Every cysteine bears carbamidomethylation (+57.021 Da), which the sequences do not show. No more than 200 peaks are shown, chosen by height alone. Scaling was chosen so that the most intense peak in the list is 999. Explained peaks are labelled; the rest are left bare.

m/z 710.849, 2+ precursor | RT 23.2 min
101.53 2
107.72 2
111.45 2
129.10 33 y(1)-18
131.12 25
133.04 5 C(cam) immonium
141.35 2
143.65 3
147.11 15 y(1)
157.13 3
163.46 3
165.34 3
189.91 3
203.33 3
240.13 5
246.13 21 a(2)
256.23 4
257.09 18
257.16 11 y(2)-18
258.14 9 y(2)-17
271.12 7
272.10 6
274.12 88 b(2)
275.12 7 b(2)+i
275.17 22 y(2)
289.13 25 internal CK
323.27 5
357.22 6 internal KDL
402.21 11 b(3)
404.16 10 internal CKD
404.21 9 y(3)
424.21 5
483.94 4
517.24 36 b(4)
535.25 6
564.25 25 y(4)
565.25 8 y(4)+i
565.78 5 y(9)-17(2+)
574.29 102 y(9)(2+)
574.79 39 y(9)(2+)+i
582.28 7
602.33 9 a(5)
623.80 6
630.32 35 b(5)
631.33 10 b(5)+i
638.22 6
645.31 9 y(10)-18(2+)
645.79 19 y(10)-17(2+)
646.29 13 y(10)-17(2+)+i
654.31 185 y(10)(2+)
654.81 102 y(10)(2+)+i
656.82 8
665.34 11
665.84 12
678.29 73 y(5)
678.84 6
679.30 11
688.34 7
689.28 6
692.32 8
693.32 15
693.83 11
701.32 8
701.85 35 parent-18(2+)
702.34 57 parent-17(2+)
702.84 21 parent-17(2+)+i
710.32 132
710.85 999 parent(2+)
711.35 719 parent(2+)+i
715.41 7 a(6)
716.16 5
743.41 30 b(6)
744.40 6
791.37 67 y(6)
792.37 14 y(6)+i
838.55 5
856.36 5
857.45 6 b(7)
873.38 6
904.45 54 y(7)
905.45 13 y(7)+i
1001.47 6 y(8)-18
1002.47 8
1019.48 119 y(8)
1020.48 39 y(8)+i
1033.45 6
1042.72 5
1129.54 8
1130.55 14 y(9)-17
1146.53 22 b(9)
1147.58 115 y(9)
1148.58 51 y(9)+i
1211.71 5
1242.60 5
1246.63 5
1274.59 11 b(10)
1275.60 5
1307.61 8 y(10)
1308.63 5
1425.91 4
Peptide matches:
1) ICKDLLNCEQK - 99%
Modified residues: only the fixed ones
Molecular formula: C58H101N17O20S2
Share of listed intensity explained: 88%
Measured neutral mass: 1419.683 Da
Residues whose order the peaks leave open: none

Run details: The sample: run type: standard. Fragmentation = HCD. Origin: chemical peptide synthesis.